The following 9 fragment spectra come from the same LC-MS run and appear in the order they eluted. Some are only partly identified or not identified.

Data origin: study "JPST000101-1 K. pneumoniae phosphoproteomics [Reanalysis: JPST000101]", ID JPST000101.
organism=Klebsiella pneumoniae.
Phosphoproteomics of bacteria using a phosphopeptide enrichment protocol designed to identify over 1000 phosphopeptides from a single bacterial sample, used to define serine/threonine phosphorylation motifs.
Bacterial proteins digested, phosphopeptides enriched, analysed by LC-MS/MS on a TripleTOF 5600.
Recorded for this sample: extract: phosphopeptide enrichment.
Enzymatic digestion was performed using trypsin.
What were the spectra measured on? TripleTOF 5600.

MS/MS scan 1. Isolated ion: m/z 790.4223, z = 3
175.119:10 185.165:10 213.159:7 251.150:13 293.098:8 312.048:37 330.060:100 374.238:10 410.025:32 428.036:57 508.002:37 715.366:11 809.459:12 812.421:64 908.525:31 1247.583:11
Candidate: KGGPLADGIVITPSHNPPEDGGIK
Posterior probability: 0.90
Modified residues: none
Monoisotopic mass: 2368.2387 Da
Marked peaks: 374.238 y4; 715.366 y7; 809.459 b9; 812.421 y8; 908.525 b10

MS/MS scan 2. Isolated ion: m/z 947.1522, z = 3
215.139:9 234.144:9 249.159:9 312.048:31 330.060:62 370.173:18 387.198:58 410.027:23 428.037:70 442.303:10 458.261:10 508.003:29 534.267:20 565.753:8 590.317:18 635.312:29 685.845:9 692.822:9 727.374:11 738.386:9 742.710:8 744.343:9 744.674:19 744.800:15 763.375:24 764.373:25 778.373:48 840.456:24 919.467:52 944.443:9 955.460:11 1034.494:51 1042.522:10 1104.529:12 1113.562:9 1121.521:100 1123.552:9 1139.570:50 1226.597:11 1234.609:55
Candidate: LTKVGPISVGPSGGEFSSPSDLHDQLSK
Posterior probability: 0.90
Modified residues: none
Monoisotopic mass: 2838.4400 Da
Marked peaks: 215.139 b2; 234.144 y2; 442.303 b4; 458.261 y4-NH3; 590.317 y5; 727.374 y6; 840.456 y7; 944.443 y18++; 1042.522 y9; 1139.570 y10; 1226.597 y11

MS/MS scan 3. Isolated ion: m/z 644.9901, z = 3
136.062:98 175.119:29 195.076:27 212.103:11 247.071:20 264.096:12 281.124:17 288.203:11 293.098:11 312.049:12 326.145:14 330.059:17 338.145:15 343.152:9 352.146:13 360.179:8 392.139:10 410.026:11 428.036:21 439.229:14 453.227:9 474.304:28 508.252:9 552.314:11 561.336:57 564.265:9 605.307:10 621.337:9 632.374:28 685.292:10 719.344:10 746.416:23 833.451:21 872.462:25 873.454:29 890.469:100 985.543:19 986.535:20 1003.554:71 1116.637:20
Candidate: NPS(ph)ISTHLLGSNASSVIR
Posterior probability: 0.60
Alternative assignments: NPSIS(ph)THLLGSNASSVIR (0.30); NPSIST(ph)HLLGSNASSVIR (0.10)
The doubt is over which residue is modified.
Marked peaks (best match): 175.119 y1; 195.076 b2-NH3; 212.103 b2; 281.124 b3-H3PO4; 288.203 y2; 326.145 STH internal; 360.179 b7-H3PO4++; 439.229 ISTH internal; 474.304 y4; 561.336 y5; 632.374 y6; 719.344 b7-H3PO4; 746.416 y7; 833.451 y8; 872.462 y9-H2O; 890.469 y9; 985.543 y10-H2O; 986.535 y10-NH3; 1003.554 y10; 1116.637 y11

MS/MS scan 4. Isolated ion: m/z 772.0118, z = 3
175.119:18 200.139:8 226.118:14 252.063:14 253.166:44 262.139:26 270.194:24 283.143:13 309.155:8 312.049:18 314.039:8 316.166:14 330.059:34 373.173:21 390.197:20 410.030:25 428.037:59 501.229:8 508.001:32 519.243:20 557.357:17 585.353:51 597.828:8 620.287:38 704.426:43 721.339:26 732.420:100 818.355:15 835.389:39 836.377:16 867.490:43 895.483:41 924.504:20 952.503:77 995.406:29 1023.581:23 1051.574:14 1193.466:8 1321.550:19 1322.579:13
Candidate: IRPFAFYGVS(ph)TC(cam)NTTEQDK
Posterior probability: 0.90
Alternative assignments: IRPFAFYGVST(ph)C(cam)NTTEQDK (0.10)
The doubt is over which residue is modified.
Modified residues: phosphorylation on S10 and carbamidomethylation on C12
Monoisotopic mass: 2313.0137 Da
Marked peaks (best match): 175.119 b3-H2O++; 253.166 b2-NH3; 262.139 y2; 270.194 b2; 316.166 PFA internal; 373.173 y3-NH3; 390.197 y3; 501.229 y4-H2O; 519.243 y4; 557.357 a5; 585.353 b5; 620.287 y5; 704.426 a6; 721.339 y6; 732.420 b6; 818.355 y7-NH3; 835.389 y7; 867.490 a7; 895.483 b7; 924.504 a8; 952.503 b8; 995.406 y8; 1023.581 a9; 1051.574 b9; 1321.550 y12-H3PO4

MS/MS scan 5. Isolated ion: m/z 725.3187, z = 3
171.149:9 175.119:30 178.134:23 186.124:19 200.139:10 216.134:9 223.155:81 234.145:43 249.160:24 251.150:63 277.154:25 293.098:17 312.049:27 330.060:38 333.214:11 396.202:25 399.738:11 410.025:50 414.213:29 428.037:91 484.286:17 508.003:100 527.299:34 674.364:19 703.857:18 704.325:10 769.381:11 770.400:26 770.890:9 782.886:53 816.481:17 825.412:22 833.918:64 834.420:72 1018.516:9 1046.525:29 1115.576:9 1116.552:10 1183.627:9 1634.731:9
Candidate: HIYLFC(cam)S(ph)AGMS(ph)TSLLVSK
Posterior probability: 0.40
Alternative assignments: HIYLFC(cam)S(ph)AGMST(ph)SLLVSK (0.25); HIYLFC(cam)S(ph)AGMSTS(ph)LLVSK (0.25)
The doubt is over which residue is modified.
Marked peaks (best match): 216.134 y2-H2O; 223.155 a2; 234.145 y2; 251.150 b2; 333.214 y3; 396.202 b3-H2O; 414.213 b3; 527.299 b4; 674.364 b5; 816.481 y8-H3PO4

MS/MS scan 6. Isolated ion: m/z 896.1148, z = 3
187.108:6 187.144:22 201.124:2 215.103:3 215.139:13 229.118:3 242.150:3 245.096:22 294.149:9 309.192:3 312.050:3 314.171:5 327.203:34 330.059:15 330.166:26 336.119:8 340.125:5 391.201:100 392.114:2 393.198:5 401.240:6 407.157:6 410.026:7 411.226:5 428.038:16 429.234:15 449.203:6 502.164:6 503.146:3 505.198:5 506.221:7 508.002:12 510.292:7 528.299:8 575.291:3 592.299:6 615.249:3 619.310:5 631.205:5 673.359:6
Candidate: TLDVVYIGDYAVIQQM(ox)DELIPM(ox)K
Posterior probability: 0.90
Modified residues: oxidation on M16 and oxidation on M22
Monoisotopic mass: 2685.3281 Da
Marked peaks: 187.108 DV-CO internal; 187.144 a2; 201.124 LD-CO internal; 215.103 DV internal; 215.139 b2; 229.118 LD internal; 242.150 IQ internal; 245.096 PM(ox) internal; 294.149 y2; 309.192 y5++; 314.171 DVV internal; 327.203 y3-CH4SO; 330.166 b3; 336.119 GDY internal; 391.201 y3; 392.114 M(ox)DE internal; 401.240 a4; 407.157 GDYA internal; 411.226 b4-H2O; 429.234 b4; 449.203 YIGD internal; 505.198 M(ox)DEL internal; 510.292 b5-H2O; 528.299 b5; 673.359 b6-H2O

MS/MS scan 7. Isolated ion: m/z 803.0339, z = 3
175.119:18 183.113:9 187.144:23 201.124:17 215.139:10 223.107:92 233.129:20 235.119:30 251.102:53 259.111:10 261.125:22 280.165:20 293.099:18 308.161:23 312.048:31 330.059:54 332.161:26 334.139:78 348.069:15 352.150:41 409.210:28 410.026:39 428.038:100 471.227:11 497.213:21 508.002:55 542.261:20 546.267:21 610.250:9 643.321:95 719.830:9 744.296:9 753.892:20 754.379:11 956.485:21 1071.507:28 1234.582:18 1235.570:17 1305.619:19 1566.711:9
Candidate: SYTLPS(ph)LPYAYDALEPHFDK
Posterior probability: 0.65
Alternative assignments: SYTLPSLPY(ph)AYDALEPHFDK (0.20)
The doubt is over which residue is modified.
Marked peaks (best match): 187.144 TL-CO internal; 215.139 TL internal; 223.107 a2; 233.129 PY-CO internal; 235.119 PH internal; 251.102 b2; 261.125 PY internal; 332.161 PYA internal; 334.139 b3-H2O; 352.150 b3; 409.210 y3; 497.213 PHFD internal; 546.267 y4; 610.250 PYAYD internal; 643.321 y5; 956.485 y8; 1071.507 y9; 1234.582 y10; 1305.619 y11

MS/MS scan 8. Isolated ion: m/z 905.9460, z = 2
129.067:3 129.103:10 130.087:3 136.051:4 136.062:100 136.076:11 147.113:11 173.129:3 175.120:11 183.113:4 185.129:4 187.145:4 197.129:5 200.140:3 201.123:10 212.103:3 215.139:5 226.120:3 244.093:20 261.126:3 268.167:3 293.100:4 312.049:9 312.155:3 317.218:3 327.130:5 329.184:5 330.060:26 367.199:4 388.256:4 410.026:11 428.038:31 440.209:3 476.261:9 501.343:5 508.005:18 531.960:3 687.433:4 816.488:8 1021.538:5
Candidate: AGDLTQS(ph)EIESVIAAVK
Posterior probability: 0.65
Alternative assignments: AGDLT(ph)QSEIESVIAAVK (0.30)
The doubt is over which residue is modified.
Marked peaks (best match): 129.067 b2; 129.103 y1-H2O; 130.087 y1-NH3; 147.113 y1; 244.093 b3; 317.218 y3; 388.256 y4; 440.209 b5-H2O; 501.343 y5; 687.433 y7; 816.488 y8

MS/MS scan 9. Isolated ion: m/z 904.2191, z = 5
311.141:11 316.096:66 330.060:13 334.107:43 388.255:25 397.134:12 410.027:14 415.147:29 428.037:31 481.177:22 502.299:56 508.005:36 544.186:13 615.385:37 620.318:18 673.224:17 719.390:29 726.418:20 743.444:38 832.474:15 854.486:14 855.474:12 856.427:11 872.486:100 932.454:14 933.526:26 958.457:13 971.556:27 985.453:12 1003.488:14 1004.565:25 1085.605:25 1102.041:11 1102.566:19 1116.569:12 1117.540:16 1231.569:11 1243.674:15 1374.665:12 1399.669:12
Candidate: DSMFYATLEEAIDAAREEFLANNPDSDEESANVEQLNIQK
Posterior probability: 0.90
Modified residues: none
Monoisotopic mass: 4516.0500 Da
Marked peaks: 311.141 FY internal; 316.096 b3-H2O; 334.107 b3; 388.255 y3; 415.147 PDSD internal; 481.177 b4; 502.299 y4; 544.186 PDSDE internal; 615.385 y5; 726.418 y6-NH3; 743.444 y6; 854.486 y7-H2O; 855.474 y7-NH3; 872.486 y7; 958.457 y17++; 971.556 y8; 1085.605 y9; 1243.674 y11
Another precursor seems to contribute: AGKPLVIIAEDVEGEALATLVVNTMR, 3+, precursor 903.84. Ions: 620.318 y5; 719.390 y6; 832.474 y7; 933.526 y8; 1004.565 y9